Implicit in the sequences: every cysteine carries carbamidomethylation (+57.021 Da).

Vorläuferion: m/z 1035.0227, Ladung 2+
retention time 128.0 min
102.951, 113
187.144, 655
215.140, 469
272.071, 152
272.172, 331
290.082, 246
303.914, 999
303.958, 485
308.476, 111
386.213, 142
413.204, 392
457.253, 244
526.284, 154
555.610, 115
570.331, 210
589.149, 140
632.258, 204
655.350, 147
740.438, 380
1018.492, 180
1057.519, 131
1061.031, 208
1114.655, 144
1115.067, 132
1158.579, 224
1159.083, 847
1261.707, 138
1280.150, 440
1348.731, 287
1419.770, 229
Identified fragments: 272.172 y2 +PR, 386.213 y3 +N, 457.253 y4 +A, 570.331 y5 +L, 740.438 y7 +GL, 1114.655 y10 +NFL, 1261.707 y11 +F, 1348.731 y12 +S, 1419.770 y13 +A, 290.082 b2 +EC, 272.071 b2-18, 632.258 b5-18
Putative peptide: ECVNFASFNFLGLLANPR
Estimated confidence: firm, 99%
Close rivals: nothing close
Mods: only the fixed ones | Molecular formula: C94H141N25O26S | Calculated mass: 2068.0200 Da | Precursor mass error: +5.2 ppm | Explained intensity: 31% | Bond coverage: 10 of 17 | Protein's organism: Mus musculus | Neutral mass: 2068.031 Da | Order not fixed by the main ion series: E1-C2, V3-F5, N9-L11, G12-L13, P17-R18

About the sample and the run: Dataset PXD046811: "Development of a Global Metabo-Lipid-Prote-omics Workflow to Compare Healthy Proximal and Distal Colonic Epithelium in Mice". This one is from Mus musculus. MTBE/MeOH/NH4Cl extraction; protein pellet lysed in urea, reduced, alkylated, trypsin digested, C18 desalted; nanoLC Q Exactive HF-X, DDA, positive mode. Conditions of this sample: genotype: wild type; health: healthy. The enzyme used for digestion was trypsin. Instrument and fragmentation method: Q Exactive HF-X, HCD.